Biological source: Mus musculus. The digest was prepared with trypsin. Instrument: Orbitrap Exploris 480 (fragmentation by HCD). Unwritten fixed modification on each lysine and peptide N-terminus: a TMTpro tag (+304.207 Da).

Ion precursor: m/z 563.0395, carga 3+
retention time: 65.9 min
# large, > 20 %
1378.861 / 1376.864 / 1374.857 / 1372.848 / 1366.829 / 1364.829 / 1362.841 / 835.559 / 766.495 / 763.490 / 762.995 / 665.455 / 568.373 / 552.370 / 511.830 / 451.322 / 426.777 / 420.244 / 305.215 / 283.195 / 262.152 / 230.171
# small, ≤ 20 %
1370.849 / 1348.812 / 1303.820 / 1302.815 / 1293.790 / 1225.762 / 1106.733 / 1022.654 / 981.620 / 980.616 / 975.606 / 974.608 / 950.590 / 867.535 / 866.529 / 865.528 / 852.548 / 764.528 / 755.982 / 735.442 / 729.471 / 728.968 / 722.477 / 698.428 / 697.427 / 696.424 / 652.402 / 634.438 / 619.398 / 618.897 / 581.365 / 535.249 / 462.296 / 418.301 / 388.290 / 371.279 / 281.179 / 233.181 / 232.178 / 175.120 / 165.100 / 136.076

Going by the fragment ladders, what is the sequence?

Converting the precursor at m/z 563.0395 (3+) to neutral mass gives 1686.097 Da.

For the y series, read from the C-terminus and start from water plus a proton (19.018):
y1 451.322: +432.304 = K(+304.21)
y2 552.370: +101.048 = T
y3 665.455: +113.085 = L/I
y4 764.528: +99.073 = V
y5 835.559: +71.031 = A
y6 950.590: +115.031 = D
Last y ion to MH+: 736.51 = K(+304.21) with the terminal +304.21

The b ladder begins at 1.007 (a proton) and is read from the N-terminus:
b2 852.548: +851.541 = possibly D + K(+304.21), after taking off the terminal +304.21
b4 1022.654: +170.106 = possibly A + V, or G + L/I
Going from the last b ion to the whole peptide (MH+ minus water): 646.44 = an unresolved gap

Spectrum assigned to KDAVLTK (calc. 1686.086 Da). Caveat: nothing in these steps tells L from I.

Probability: 99%
Peak labels: 305.215 whole tag, 426.777 b2(2+), 451.322 y1, 462.296 b3(2+), 511.830 b4(2+), 552.370 y2, 568.373 b5(2+), 618.897 b6(2+), 619.398 b6(2+) M+1, 665.455 y3, 764.528 y4, 835.559 y5, 852.548 b2, 950.590 y6, 1022.654 b4